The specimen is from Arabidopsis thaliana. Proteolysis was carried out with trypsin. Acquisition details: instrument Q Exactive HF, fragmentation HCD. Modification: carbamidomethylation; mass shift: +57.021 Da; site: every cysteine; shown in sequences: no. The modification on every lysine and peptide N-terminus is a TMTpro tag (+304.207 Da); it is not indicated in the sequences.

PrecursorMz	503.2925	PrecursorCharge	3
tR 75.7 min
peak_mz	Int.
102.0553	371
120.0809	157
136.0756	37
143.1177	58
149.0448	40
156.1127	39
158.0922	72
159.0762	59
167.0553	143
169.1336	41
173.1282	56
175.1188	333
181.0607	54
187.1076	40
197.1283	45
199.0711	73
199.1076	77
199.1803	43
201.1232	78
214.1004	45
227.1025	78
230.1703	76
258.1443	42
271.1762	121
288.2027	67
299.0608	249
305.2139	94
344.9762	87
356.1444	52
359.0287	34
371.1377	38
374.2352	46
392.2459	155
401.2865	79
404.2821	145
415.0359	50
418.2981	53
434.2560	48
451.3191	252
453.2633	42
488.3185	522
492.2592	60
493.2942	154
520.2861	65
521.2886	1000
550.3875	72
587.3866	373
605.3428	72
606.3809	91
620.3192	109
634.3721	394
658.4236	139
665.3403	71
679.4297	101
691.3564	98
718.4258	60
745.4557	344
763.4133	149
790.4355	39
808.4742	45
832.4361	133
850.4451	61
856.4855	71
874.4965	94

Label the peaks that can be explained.
175.12: y1; 288.20: y2; 401.29: y3; 488.32: y4; 587.39: y5; 658.42: y6; 745.46: y7; 874.50: y8; 392.25: b1; 521.29: b2; 634.37: b3; 763.41: b4; 850.45: b5; 158.09: y1-17; 271.18: y2-17; 856.49: y8-18; 832.44: b5-18; 493.29: a2; 606.38: a3; 159.08: int SA; 173.13: int SL-28; 187.11: int VS; 201.12: int SL; 258.14: int SAV; 102.06: Imm-E; 305.21: whole tag

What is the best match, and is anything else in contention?
* SEIESAVSLLR	0.99

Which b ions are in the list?
b1, b2, b3, b4 and b5.

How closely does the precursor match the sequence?
Referenced to the computed m/z of 503.2932, the error is -1.4 ppm.